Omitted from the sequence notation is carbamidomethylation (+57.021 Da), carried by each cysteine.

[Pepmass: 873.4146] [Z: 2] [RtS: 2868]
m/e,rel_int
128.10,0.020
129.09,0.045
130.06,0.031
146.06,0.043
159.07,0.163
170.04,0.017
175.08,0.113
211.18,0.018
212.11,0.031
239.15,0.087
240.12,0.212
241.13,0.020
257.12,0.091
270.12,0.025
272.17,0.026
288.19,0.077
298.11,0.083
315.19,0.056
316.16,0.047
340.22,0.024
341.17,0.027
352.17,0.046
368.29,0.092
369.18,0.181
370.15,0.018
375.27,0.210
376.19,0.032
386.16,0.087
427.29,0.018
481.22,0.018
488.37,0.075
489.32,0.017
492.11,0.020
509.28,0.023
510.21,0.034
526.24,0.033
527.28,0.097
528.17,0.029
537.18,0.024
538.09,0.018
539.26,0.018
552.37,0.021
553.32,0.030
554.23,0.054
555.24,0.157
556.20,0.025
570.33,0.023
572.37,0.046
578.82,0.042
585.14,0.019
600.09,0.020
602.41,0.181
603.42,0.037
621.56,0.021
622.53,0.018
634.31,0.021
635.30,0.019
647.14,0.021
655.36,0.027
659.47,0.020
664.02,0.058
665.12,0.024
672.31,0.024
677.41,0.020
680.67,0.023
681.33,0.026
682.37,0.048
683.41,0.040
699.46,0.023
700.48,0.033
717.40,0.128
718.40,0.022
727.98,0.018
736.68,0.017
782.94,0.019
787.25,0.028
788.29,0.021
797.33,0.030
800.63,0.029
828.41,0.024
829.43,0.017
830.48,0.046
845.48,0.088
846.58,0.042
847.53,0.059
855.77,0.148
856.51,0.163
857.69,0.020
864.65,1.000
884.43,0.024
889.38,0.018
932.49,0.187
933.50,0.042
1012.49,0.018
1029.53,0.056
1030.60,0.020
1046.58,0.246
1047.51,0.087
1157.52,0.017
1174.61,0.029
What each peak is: 175.08 (y1), 288.19 (y2), 375.27 (y3), 488.37 (y4), 602.41 (y5), 717.40 (y6), 845.48 (y7), 932.49 (y8), 1046.58 (y9), 1174.61 (y10), 257.12 (b2), 386.16 (b3), 572.37 (b4), 699.46 (y6-H2O), 828.41 (y7-NH3), 239.15 (b2-H2O), 240.12 (b2-NH3), 368.29 (b3-H2O), 369.18 (b3-NH3), 554.23 (b4-H2O), 555.24 (b4-NH3), 682.37 (b5-H2O), 797.33 (b6-NH3), 884.43 (b7-NH3), 672.31 (a5), 864.65 (prec-H2O++), 159.07 (Imm-W), 370.15 (b3-NH3 isotope), 376.19 (y3 isotope), 489.32 (y4 isotope), 556.20 (b4-NH3 isotope), 603.42 (y5 isotope), 718.40 (y6 isotope), 846.58 (y7 isotope), 933.50 (y8 isotope), 1047.51 (y9 isotope)
Peptide candidates:
#1 QQEWQNSQDNLSLR (0.99)
Modifications: none; Chemical formula: C72H112N24O27; Monoisotopic mass: 1744.8129 Da; Cleavages seen: 12 of 13; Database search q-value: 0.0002; Observed mass: 1744.815 Da; Order not shown by the fragments: none

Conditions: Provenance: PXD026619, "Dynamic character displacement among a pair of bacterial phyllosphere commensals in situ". Organisms in this study: Rhizobium sp. Leaf68 and Sphingomonas sp. Leaf257. Enzyme used for proteolysis: trypsin. MS instrument: Orbitrap Fusion | fragmentation: HCD. Fragment masses are of low resolution, good to about 0.5 m/z.